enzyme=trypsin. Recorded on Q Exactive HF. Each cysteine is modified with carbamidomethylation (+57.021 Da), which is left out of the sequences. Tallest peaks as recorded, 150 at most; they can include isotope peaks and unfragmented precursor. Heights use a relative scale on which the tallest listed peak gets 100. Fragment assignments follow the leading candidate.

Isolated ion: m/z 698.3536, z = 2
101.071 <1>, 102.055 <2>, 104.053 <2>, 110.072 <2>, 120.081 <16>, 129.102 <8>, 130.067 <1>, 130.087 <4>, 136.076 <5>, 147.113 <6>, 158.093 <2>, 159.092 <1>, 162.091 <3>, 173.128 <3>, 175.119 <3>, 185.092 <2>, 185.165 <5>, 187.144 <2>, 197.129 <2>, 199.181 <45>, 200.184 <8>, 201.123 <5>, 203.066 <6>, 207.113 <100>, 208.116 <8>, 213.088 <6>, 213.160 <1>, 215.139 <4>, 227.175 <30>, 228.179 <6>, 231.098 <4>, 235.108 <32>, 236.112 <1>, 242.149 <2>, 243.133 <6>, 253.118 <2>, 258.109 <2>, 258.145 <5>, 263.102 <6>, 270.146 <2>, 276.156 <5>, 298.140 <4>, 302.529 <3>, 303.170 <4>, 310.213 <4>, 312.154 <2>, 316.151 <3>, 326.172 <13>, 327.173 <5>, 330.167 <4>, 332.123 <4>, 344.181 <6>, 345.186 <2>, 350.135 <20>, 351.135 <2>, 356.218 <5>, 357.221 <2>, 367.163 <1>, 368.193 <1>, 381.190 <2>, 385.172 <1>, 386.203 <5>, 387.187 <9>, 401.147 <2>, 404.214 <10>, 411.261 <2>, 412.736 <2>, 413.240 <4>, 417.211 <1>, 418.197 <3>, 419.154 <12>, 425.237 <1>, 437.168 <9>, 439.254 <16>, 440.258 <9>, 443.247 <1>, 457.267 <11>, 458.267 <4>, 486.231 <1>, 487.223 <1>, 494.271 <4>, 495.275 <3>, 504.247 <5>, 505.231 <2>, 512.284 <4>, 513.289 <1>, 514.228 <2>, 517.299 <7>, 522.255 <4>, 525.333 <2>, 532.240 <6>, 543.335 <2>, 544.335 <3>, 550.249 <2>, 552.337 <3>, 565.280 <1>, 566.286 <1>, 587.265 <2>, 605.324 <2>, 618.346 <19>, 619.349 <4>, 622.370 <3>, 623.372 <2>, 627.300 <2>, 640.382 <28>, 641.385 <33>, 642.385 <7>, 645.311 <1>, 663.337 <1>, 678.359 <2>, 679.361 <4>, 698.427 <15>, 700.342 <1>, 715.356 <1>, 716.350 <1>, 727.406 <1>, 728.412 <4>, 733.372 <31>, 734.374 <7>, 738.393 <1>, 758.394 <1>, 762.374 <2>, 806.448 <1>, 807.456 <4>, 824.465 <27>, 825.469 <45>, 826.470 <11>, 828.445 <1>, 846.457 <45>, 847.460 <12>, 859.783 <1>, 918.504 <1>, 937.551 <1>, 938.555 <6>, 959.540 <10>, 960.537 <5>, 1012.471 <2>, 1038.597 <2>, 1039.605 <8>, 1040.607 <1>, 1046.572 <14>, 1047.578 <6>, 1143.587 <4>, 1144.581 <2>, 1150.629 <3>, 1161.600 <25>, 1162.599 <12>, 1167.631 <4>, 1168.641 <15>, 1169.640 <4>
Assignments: no ion series assigned
Sequences that fit: not identified
Precursor neutral mass: 1394.693 Da